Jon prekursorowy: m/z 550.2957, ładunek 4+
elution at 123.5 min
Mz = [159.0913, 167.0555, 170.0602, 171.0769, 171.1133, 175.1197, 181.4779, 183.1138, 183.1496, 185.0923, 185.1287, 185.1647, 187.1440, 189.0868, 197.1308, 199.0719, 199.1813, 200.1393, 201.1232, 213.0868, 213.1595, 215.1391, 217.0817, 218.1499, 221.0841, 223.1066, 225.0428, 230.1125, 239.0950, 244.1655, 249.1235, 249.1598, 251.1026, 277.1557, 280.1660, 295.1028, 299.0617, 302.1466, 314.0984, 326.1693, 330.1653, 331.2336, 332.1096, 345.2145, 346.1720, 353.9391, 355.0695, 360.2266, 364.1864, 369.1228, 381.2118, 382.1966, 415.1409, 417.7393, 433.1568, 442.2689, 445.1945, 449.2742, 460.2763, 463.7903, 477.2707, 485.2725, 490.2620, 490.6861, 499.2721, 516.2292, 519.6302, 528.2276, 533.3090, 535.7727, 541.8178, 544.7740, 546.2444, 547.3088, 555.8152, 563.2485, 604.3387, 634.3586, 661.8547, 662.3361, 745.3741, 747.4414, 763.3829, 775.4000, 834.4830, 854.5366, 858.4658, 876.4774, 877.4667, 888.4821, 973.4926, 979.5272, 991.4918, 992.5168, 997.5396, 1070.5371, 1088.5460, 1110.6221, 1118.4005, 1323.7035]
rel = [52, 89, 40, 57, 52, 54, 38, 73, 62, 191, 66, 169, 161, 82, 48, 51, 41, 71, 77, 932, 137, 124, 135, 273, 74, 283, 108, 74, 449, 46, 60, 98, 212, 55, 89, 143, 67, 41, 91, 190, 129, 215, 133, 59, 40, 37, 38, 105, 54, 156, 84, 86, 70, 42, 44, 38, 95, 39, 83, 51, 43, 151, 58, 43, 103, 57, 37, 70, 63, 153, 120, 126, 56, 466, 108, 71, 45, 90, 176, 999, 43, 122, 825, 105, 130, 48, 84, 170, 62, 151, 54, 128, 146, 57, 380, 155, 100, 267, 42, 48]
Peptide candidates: {"KKFETLSYLPDLTDSELAK": 0.99}
Elemental formula: C100H160N22O33
Calculated mass: 2197.1518 Da
Bonds covered: 14 of 18
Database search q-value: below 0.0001
Observed mass: 2197.154 Da
Order not shown by the fragments: K1-E4, A18-K19
Annotation: 218.1499 y2 | 331.2336 y3 | 460.2763 y4 | 547.3088 y5 | 662.3361 y6 | 763.3829 y7 | 382.1966 y7^2+ | 876.4774 y8 | 991.4918 y9 | 1088.5460 y10 | 544.7740 y10^2+ | 533.3090 b4 | 634.3586 b5 | 747.4414 b6 | 834.4830 b7 | 417.7393 b7^2+ | 997.5396 b8 | 499.2721 b8^2+ | 1110.6221 b9 | 555.8152 b9^2+ | 604.3387 b10^2+ | 661.8547 b11^2+ | 200.1393 y2-H2O | 201.1232 y2-NH3 | 442.2689 y4-H2O | 745.3741 y7-H2O | 858.4658 y8-H2O | 973.4926 y9-H2O | 1070.5371 y10-H2O | 535.7727 y10-H2O^2+ | 979.5272 b8-H2O | 490.2620 b8-H2O^2+ | 185.0923 int(PD-CO) | 185.1287 int(LA) | 187.1440 int(TL-CO) | 189.0868 int(TD-CO) | 197.1308 int(TL-H2O) | 199.0719 int(TD-H2O) | 213.0868 int(PD) | 215.1391 int(TL) | 217.0817 int(TD) | 223.1066 int(SY-CO) | 249.1598 int(YL-CO) | 251.1026 int(SY) | 277.1557 int(YL) | 314.0984 int(DSE-H2O) | 326.1693 int(LPD) | 330.1653 int(DLT) | 332.1096 int(DSE) | 364.1864 int(LSY) | 433.1568 int(TDSE) | 445.1945 int(DLTD) | 477.2707 int(LSYL)

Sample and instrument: Species: Arabidopsis thaliana. Sample details: material: seedlings; time: 8 days growth, 6 h biotin labelling; medium: liquid medium; extract: streptavidin-purified biotinylated proteins, on-bead trypsin digest. Proteins were digested with trypsin. The peptides were measured on Q Exactive Plus.